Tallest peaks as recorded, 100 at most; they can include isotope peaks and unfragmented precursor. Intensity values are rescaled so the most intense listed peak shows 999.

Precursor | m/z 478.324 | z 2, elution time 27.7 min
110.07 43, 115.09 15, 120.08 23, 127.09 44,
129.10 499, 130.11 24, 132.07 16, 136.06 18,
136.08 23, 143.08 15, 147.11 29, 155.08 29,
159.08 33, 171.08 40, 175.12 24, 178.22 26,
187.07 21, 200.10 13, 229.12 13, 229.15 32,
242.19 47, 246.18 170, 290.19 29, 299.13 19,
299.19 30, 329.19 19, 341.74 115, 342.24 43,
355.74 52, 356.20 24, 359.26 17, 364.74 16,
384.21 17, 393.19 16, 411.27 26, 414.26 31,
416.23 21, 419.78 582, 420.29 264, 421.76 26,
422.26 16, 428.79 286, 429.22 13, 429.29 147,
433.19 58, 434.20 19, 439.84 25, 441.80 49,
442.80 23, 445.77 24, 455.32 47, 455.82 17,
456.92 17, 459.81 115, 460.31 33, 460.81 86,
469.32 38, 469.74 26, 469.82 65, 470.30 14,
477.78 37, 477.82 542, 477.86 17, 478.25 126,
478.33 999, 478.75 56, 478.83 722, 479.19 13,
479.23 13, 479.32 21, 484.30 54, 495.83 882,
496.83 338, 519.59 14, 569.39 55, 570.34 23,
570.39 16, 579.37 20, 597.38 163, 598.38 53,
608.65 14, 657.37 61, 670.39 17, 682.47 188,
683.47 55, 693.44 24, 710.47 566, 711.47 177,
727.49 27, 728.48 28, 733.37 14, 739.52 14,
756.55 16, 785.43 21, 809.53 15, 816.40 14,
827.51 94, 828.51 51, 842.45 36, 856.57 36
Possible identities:
1. AQRKLLKV	0.99
Modifications: none
Theoretical neutral mass: 954.6338 Da
Bonds covered: 6 of 7
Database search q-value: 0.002
Protein's organism: Homo sapiens
Stretches of unproven order: A1-Q2
Ions assigned: 200.10: b(2) | 229.15: y(2)-17 | 246.18: y(2) | 290.19: b(5)-18^2 | 299.19: b(5)^2 | 355.74: b(6)^2 | 356.20: b(3) | 359.26: y(3) | 411.27: b(7)-17^2 | 419.78: b(7)^2 | 420.29: b(7)^2 M+1 | 455.32: y(4)-17 | 469.32: prec-18^2 | 478.33: prec^2 | 478.83: prec^2 M+1 | 479.32: prec^2 M+2 | 484.30: b(4) | 569.39: a(5) | 570.39: a(5) M+1 | 579.37: b(5)-18 | 597.38: b(5) | 598.38: b(5) M+1 | 682.47: a(6) | 683.47: a(6) M+1 | 693.44: b(6)-17 | 710.47: b(6) | 711.47: b(6) M+1 | 739.52: y(6)-17 | 756.55: y(6)

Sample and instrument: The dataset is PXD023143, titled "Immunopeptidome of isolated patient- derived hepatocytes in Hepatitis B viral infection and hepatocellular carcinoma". Sample organism: Homo sapiens. Experimental condition: extract: HLA-I bound peptides (immunoprecipitation). The analysis was done without digesting the sample with a protease. Spectra were recorded on Orbitrap Fusion Lumos using HCD fragmentation.